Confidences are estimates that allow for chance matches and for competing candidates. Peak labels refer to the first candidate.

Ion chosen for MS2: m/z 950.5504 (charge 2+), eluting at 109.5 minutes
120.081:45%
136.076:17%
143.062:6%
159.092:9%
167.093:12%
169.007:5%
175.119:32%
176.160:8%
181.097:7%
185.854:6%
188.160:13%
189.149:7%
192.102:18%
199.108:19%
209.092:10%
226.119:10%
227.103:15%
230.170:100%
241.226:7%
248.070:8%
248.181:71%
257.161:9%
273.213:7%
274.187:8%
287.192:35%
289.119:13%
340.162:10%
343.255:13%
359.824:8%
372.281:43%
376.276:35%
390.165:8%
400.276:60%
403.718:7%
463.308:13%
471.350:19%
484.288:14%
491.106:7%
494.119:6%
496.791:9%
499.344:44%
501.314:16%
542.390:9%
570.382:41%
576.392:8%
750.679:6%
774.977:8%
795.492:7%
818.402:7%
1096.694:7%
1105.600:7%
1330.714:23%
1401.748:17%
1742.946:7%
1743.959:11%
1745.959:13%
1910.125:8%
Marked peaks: 175.119 is y1; 274.187 is y2; 501.314 is y4; 1105.600 is y9; 1330.714 is y11; 1401.748 is y12; 287.192 is b1; 400.276 is b2; 499.344 is b3; 570.382 is b4; 795.492 is b6; 257.161 is y2-NH3; 484.288 is y4-NH3; 372.281 is a2; 471.350 is a3; 542.390 is a4; 226.119 is internal-PQ; 340.162 is internal-PQN; 120.081 is imm(F); 230.170 is whole tag
Rank 1: (+229.16)-GLVAPQNTFLENIVR 0.99
Calculated mass: 1899.0781 Da
Explained intensity: 56%
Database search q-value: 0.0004
Neutral mass: 1899.086 Da

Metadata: The sample comes from Mus musculus. Recorded for this sample: material: spinal cord, Triton X-100 insoluble fraction; extract: 0.5% Triton X-100 insoluble fraction. The protease here was trypsin. Data acquired on Orbitrap Fusion Lumos.